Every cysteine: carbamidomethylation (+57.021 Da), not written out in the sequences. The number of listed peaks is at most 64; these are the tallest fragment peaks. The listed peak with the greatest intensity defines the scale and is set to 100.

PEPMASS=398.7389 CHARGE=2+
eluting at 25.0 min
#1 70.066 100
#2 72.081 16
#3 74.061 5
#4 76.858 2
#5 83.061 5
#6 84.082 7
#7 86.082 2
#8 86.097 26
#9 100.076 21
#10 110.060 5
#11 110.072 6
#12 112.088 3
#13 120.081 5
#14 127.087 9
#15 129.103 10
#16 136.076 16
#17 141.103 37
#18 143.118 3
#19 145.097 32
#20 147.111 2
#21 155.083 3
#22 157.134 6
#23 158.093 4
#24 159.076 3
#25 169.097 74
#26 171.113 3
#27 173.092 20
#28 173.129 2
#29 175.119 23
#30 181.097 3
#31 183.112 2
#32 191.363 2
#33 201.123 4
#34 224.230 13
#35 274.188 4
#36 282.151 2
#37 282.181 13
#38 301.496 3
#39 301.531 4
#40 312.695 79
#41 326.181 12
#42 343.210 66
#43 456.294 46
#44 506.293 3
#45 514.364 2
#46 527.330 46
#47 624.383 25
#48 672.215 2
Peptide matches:
- ATPALPAR, 99%
Mass error: +3.7 ppm | Share of listed intensity explained: 78% | Backbone bonds with an ion: 5 of 7 | Precursor neutral mass: 795.463 Da | Order taken from the database: A1-T2, P6-A7
Assigned peaks:
mz,ion
70.07,imm. P
74.06,imm. T
86.10,imm. L/I
112.09,imm. R-NH3
141.10,internal PA-CO
145.10,a2
155.08,b2-H2O
158.09,y1-NH3
169.10,internal PA
173.09,b2
175.12,y1
282.18,internal PAL
312.70,y6++
326.18,y3-NH3
343.21,y3
456.29,y4
527.33,y5
624.38,y6

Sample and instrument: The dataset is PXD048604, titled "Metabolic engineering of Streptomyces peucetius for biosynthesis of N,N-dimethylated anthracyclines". Organism: Streptomyces peucetius subsp. caesius. Digestion was done with trypsin. MS2 spectra: HCD, acquired on Q Exactive HF.